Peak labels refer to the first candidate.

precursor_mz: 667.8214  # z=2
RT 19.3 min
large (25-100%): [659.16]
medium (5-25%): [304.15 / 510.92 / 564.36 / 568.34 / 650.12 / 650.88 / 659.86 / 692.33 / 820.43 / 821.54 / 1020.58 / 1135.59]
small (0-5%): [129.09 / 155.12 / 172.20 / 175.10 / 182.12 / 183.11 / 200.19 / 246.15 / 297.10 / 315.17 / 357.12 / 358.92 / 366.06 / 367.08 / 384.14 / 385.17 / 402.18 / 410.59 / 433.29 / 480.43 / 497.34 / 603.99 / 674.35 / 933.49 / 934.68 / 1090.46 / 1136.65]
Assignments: 175.10 -> y1 +R, 304.15 -> y2 +E, 433.29 -> y3 +E, 564.36 -> y4 +M, 692.33 -> y5 +Q, 820.43 -> y6 +K, 933.49 -> y7 +I, 1020.58 -> y8 +S, 510.92 -> y8²⁺, 1135.59 -> y9 +D, 568.34 -> y9²⁺, 603.99 -> y10²⁺ +A, 200.19 -> b2 +QA, 315.17 -> b3 +D, 402.18 -> b4 +S, 674.35 -> y5-H2O, 182.12 -> b2-H2O, 297.10 -> b3-H2O, 384.14 -> b4-H2O, 385.17 -> b4-NH3, 497.34 -> b5-H2O, 172.20 -> a2, 659.16 -> p-H2O²⁺, 821.54 -> y6 13C, 934.68 -> y7 13C, 1136.65 -> y9 13C
Candidate sequences:
- QADSIKQMEER: 0.99
Monoisotopic mass: 1333.6296 Da | Mass error: -1.0 ppm | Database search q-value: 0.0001 | Measured neutral mass: 1333.628 Da | Residues whose order the peaks leave open: none

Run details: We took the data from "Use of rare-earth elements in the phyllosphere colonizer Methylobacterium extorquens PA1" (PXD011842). Species sampled: Methylorubrum extorquens PA1. Sample details: strain: PA1; material: bacterial cells; setting: in planta (Arabidopsis thaliana phyllosphere). enzyme=trypsin. Measured on Orbitrap Fusion (HCD). Fragment masses are of low resolution, good to about 0.5 m/z.